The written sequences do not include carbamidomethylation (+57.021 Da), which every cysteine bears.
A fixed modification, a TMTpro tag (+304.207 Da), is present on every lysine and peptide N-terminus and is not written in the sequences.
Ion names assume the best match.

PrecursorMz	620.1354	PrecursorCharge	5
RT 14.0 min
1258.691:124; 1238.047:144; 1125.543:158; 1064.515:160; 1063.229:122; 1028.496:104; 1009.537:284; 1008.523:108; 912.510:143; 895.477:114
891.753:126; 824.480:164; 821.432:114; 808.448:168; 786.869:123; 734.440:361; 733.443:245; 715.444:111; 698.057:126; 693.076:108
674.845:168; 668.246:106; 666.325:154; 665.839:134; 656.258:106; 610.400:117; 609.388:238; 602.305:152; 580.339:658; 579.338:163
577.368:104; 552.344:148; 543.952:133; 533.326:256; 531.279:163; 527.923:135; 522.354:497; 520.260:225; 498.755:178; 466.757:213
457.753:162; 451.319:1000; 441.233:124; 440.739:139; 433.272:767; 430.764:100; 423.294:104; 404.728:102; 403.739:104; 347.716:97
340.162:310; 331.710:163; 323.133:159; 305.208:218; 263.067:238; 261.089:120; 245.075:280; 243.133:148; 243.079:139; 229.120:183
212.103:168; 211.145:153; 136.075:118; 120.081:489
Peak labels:
y1 +K	451.319
y2 +A	522.354
y3 +S	609.388
y6 +SGA	824.480
b1 +Q	433.272
b2 +F	580.339
b4 +ID	808.448
b5 +S	895.477
b6 +N	1009.537
y4-H2O++	331.710
y6-H2O++	403.739
a2	552.344
int. PNQ	340.162
int. PLVI	423.294
immonium F	120.081
Assignment: QFIDSNPNQPLVILEMESGASAK
Chance of being right: 0.90
Mods: only the fixed ones
Chemical formula: C124[13C]14H224N30[15N]4O43S
Monoisotopic mass: 3095.6458 Da
Mass error: -1.7 ppm
Intensity explained: 41%
Bond coverage: 9 of 22
Protein's organism: Homo sapiens
Order taken from the database: I3-D4, P7-E17, S18-A20

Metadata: Taxonomy: Homo sapiens. Sample conditions: run type: fraction series; material: spinal cord tissue; extract: high-pH reversed-phase peptide fraction; fraction: 87. The proteins had been digested by trypsin. Mass spectrometer: Orbitrap Astral. Fragmentation method: HCD.